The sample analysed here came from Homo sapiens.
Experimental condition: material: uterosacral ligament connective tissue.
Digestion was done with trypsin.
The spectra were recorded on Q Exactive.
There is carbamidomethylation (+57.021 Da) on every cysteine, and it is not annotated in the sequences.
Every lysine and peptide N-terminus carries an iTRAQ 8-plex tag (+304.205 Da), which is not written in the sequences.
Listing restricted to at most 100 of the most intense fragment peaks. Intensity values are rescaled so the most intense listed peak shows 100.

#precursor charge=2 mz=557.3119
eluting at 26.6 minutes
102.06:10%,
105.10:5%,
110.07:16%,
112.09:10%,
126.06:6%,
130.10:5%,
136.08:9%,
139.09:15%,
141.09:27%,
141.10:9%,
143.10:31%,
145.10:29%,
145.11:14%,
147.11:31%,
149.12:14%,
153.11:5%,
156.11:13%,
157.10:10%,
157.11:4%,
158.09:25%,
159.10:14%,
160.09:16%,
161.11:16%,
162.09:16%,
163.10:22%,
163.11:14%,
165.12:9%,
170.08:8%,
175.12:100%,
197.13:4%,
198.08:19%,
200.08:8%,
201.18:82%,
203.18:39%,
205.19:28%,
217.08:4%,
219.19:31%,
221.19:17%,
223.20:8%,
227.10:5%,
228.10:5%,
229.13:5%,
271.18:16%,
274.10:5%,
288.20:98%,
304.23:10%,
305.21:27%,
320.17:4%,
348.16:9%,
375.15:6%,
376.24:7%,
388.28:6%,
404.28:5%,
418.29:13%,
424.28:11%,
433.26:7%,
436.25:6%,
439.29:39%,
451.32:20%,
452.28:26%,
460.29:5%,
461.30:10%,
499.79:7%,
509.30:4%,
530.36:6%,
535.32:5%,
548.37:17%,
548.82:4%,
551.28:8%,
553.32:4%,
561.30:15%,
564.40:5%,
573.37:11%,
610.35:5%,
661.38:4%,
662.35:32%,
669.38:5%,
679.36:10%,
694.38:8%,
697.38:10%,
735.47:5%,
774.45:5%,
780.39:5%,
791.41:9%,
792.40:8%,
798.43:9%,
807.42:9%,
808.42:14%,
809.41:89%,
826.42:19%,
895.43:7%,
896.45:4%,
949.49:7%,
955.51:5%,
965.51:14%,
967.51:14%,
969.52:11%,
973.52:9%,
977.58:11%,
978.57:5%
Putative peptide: FTGSEIR (almost certain, 98%)
Mods: only the fixed ones
Calculated monoisotopic mass: 1112.6133 Da
Mass error: -3.6 ppm
Matched intensity: 29%
Backbone bonds with an ion: 6 of 6
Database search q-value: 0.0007
Neutral mass: 1112.609 Da
Order not fixed by the main ion series: none
Peak assignments:
  102.06 imm. E
  112.09 imm. R-NH3
  157.11 y1-H2O
  158.09 y1-NH3
  175.12 y1
  271.18 y2-NH3
  274.10 internal-GSE
  288.20 y2
  375.15 internal-TGSE
  424.28 a1
  452.28 b1
  535.32 b2-H2O
  553.32 b2
  561.30 y5
  610.35 b3
  662.35 y6
  669.38 a4
  679.36 b4-H2O
  697.38 b4
  808.42 b5-H2O
  826.42 b5